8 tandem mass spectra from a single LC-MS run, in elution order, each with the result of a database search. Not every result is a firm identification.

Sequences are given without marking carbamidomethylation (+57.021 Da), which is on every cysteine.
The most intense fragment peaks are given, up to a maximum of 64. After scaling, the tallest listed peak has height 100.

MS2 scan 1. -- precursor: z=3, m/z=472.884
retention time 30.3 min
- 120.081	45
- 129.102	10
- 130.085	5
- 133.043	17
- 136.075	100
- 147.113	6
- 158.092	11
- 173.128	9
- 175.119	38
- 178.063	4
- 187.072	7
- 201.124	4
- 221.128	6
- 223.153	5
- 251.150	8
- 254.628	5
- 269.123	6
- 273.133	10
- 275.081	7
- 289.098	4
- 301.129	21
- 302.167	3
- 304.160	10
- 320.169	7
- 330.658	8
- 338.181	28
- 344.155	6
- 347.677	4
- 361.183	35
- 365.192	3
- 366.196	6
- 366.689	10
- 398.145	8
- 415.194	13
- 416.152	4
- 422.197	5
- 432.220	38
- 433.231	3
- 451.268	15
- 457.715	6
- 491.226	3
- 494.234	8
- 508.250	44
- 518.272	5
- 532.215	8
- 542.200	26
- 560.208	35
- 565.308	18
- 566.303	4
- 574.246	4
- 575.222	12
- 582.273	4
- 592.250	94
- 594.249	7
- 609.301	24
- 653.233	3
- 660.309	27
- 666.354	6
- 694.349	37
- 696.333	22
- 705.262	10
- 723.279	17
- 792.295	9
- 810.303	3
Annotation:
175.119,y1
304.160,y2
432.220,y3
592.250,y4
201.124,b2
338.181,b3
451.268,b4
565.308,b5
694.349,b6
347.677,b6++
158.092,y1-NH3
415.194,y3-NH3
575.222,y4-NH3
320.169,b3-H2O
173.128,a2
666.354,a6
365.192,int. HIN
494.234,int. HINE
133.043,imm(C(cam))
Putative peptide: SLHINEMCQER - secure
Modifications: only the fixed ones

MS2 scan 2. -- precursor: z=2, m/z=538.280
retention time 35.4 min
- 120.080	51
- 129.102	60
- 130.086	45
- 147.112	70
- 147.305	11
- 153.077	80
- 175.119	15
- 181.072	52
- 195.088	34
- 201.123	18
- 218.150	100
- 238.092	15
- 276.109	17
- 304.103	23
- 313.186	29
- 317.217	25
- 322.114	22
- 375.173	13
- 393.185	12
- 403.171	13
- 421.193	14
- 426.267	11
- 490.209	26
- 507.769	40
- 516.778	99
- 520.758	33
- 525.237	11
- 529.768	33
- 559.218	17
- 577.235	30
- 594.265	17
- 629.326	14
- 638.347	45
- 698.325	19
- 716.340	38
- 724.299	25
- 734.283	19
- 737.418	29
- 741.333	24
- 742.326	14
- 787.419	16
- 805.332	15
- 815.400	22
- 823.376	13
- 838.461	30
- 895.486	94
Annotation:
147.112,y1
218.150,y2
317.217,y3
638.347,y6
737.418,y7
838.461,y8
895.486,y9
181.072,b1
238.092,b2
525.237,b5
129.102,y1-H2O
130.086,y1-NH3
201.123,y2-NH3
594.265,b6-H2O
741.333,b7-H2O
153.077,a1
529.768,prec-NH3++
120.080,imm(F)
Putative peptide: (carb)-HGTVSSFVAK - probable
Modifications: carbamylation on the N-terminus

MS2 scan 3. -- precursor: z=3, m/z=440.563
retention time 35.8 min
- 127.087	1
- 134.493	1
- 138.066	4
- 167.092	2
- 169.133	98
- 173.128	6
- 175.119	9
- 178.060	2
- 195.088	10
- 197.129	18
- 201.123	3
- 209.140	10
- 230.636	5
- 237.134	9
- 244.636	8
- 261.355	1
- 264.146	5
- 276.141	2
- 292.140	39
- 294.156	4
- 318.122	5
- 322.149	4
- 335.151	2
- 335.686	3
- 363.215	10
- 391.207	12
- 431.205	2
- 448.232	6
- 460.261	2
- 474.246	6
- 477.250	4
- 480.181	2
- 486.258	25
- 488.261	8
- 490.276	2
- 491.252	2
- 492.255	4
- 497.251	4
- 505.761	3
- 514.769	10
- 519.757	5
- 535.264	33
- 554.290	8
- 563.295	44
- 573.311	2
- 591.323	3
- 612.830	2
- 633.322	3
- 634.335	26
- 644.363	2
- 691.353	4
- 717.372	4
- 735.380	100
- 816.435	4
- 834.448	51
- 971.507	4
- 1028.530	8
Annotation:
175.119,y1
971.507,y9
486.258,y9++
1028.530,y10
514.769,y10++
563.295,y11++
195.088,b2
292.140,b3
448.232,b5
535.264,b6
477.250,y9-H2O++
505.761,y10-H2O++
554.290,y11-H2O++
167.092,a2
264.146,a3
Putative peptide: HGPGVST(fo)PDVAVR - favoured

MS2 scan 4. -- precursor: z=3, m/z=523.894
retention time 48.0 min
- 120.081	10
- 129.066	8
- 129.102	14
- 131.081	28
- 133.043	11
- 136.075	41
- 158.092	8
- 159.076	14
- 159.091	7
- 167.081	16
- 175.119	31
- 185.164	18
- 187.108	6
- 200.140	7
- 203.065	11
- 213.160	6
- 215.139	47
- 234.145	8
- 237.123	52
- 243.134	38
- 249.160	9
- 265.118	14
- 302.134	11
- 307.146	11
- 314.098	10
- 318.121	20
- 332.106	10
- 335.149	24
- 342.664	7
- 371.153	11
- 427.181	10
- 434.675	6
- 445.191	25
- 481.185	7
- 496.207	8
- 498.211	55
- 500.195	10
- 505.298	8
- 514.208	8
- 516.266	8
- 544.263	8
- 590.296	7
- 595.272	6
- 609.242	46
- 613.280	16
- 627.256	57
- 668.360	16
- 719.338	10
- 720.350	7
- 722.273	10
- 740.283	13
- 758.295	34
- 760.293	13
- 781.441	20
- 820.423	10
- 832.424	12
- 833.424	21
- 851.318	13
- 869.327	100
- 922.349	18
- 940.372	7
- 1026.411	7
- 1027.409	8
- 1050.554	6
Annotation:
175.119,y1
335.149,y2
498.211,y3
627.256,y4
758.295,y5
1026.411,y8
243.134,b2
445.191,b4
544.263,b5
613.280,b6
158.092,y1-NH3
318.121,y2-NH3
481.185,y3-NH3
609.242,y4-H2O
740.283,y5-H2O
869.327,y6-NH3
434.675,y6-H2O++
940.372,y7-NH3
427.181,b4-H2O
595.272,b6-H2O
215.139,a2
516.266,a5
203.065,int. SD
302.134,int. SDV
314.098,int. ESD-H2O
332.106,int. ESD
371.153,int. SDVS(-h2o)
133.043,imm(C(cam))
136.075,imm(Y)
1027.409,y8 isotope
Putative peptide: LESDVS(-h2o)AQMEYCR - favoured; LESDVSAQME(-h2o)YCR - outside chance
Too few site-determining ions to place the modification firmly.

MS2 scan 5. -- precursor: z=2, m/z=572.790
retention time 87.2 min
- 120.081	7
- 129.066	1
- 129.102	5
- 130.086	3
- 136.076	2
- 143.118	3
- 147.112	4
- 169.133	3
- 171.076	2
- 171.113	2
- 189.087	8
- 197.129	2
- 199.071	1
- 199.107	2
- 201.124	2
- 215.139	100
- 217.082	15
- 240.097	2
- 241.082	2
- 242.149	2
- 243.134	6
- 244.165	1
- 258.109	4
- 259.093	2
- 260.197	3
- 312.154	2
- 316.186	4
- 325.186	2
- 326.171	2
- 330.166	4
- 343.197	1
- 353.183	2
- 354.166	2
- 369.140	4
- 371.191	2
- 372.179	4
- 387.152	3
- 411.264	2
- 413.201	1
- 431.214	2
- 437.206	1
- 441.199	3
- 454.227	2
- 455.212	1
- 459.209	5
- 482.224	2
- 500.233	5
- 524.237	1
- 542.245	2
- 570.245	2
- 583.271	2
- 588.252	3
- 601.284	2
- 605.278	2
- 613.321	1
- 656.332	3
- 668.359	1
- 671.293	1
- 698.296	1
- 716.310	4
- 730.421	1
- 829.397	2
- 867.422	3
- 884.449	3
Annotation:
215.139,y2
316.186,y3
217.082,b2
330.166,b3
459.209,b4
588.252,b5
716.310,b6
829.397,b7
197.129,y2-H2O
411.264,y4-H2O
668.359,y6-H2O
199.071,b2-H2O
312.154,b3-H2O
441.199,b4-H2O
570.245,b5-H2O
698.296,b6-H2O
189.087,a2
431.214,a4
171.113,int. TP-CO
199.107,int. TP
240.097,int. EQ-H2O
241.082,int. EE-H2O
242.149,int. QL
243.134,int. EL
258.109,int. EQ
259.093,int. EE
325.186,int. QLT-H2O
343.197,int. QLT
353.183,int. EQL-H2O
354.166,int. ELE-H2O
369.140,int. EEQ-H2O
371.191,int. EQL
372.179,int. ELE
387.152,int. EEQ
500.233,int. LEEQ
Putative peptide: SELEEQLTPV - secure
Modifications: none

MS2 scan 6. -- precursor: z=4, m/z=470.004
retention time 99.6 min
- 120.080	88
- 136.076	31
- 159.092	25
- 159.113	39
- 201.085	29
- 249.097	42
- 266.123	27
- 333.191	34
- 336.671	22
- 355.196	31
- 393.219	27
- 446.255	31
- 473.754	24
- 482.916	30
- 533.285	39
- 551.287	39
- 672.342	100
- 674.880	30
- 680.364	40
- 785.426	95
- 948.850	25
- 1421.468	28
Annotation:
333.191,y2
672.342,y6
336.671,y6++
785.426,y7
393.219,y7++
266.123,b2
551.287,b5
680.364,b13++
249.097,b2-NH3
446.255,b4-H2O
533.285,b5-H2O
201.085,int. EA
159.092,imm(W)
Putative peptide: QHVVSVEEALLAT(-h2o)GQWK - uncertain

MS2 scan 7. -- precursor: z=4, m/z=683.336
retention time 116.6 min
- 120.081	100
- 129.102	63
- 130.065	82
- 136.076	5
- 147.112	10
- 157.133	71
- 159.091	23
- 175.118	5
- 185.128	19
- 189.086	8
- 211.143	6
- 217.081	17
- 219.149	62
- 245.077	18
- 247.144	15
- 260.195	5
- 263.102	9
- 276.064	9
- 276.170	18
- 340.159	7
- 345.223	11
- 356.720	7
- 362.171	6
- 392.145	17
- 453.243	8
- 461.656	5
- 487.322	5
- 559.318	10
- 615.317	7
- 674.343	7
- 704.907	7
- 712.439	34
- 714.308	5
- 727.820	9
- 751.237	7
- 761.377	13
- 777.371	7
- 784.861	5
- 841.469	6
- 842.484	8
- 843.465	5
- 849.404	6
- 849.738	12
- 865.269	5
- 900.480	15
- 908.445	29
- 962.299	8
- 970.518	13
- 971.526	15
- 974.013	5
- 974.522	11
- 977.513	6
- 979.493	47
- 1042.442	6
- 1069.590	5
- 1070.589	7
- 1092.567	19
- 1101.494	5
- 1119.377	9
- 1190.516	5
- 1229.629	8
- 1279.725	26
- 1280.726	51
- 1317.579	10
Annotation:
175.118,y1
345.223,y3
559.318,y5
674.343,y6
761.377,y7
908.445,y8
1092.567,y10
1229.629,y11
615.317,y11++
777.371,y20+++
849.404,y22+++
185.128,b2
157.133,a2
120.081,imm(F)
849.738,y22+++ isotope
Putative peptide: ALSEIGCHMNIFQHLAFSDVDVAR - probable
Modifications: only the fixed ones

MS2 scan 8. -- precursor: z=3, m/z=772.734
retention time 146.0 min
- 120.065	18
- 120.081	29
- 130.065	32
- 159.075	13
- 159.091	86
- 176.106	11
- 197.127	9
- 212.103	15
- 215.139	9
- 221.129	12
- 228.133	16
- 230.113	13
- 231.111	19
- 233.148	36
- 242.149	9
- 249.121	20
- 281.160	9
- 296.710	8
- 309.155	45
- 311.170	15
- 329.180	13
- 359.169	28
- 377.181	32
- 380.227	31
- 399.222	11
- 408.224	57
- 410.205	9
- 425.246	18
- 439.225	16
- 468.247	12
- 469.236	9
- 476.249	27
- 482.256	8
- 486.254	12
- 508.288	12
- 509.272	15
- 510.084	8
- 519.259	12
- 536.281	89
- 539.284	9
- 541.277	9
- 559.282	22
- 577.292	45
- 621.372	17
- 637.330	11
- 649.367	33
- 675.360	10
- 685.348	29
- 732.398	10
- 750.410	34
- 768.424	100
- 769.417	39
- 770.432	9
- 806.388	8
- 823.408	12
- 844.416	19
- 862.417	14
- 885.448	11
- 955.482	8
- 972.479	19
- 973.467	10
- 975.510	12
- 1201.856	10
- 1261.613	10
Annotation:
120.065,y1
233.148,y2
768.424,y7
249.121,b2
377.181,b3
476.249,b4
577.292,b5
862.417,b8
975.510,b9
215.139,y2-H2O
750.410,y7-H2O
231.111,b2-H2O
359.169,b3-H2O
559.282,b5-H2O
844.416,b8-H2O
221.129,a2
159.075,int. SA
212.103,int. PN
228.133,int. QV
230.113,int. TQ
242.149,int. QL
309.155,int. PPN
311.170,int. PNV
329.180,int. TQV
399.222,int. VTPT
408.224,int. PPNV
410.205,int. TPPN
439.225,int. PNVQ
486.254,int. PTSLS
536.281,int. PPNVQ
649.367,int. PPNVQL
120.081,imm(F)
159.091,imm(W)
Putative peptide: FTQVTPTSLSAQWTPPNVQLT - probable
Modifications: none

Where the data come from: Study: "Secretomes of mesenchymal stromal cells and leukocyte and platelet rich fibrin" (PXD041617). The sample under study is from Homo sapiens. Digestion of the proteins employed trypsin. Spectra were acquired by HCD fragmentation; the instrument was LTQ Orbitrap Elite.